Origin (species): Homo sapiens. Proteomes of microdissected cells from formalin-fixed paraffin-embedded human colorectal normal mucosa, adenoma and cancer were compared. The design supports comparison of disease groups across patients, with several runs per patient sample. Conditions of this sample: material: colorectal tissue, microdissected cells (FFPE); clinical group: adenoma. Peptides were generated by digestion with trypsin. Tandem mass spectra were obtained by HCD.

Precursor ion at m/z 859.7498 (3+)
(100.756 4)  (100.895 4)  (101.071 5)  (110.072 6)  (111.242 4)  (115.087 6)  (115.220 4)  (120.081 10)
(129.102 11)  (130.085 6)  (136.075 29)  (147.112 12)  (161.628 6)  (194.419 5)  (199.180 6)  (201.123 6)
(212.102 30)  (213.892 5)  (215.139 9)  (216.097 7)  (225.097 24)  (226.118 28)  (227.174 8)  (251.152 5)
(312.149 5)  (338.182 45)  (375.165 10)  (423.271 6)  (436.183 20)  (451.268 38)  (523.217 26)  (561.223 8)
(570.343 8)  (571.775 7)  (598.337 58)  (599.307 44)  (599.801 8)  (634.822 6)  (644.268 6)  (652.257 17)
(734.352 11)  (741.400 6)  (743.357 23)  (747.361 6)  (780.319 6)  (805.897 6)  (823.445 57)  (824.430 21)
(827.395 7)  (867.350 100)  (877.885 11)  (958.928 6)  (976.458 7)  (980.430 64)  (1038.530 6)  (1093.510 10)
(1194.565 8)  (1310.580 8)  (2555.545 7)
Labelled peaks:
Imm-Q 101.071
Imm-H 110.072
Imm-F 120.081
y1-H2O 129.102
y1-NH3 130.085
Imm-Y 136.075
y1 147.112
internal LI-CO 199.180
internal IS 201.123
internal PN 212.102
internal TL 215.139
internal SQ 216.097
b2 225.097
internal PQ 226.118
internal LI 227.174
b3 338.182
internal PNY 375.165
a4 423.271
y3 436.183
b4 451.268
y4 523.217
a5 570.343
b5 598.337
b10(2+) 599.307
b11(2+) 634.822
y5 652.257
b13-NH3(2+) 734.352
y6 780.319
b7 823.445
y7 867.350
y15(2+) 877.885
y8 980.430
y9 1093.510
y10 1194.565
Interpretation: SHLIFPQPNYADTLISQESC(+57.02)EK
Reliability: very high
PTMs: carbamidomethylation on C20
Chemical formula: C113H173N29O38S
Monoisotopic mass: 2576.2217 Da
Mass error: +2.3 ppm
Matched intensity: 80%
Neutral mass: 2576.228 Da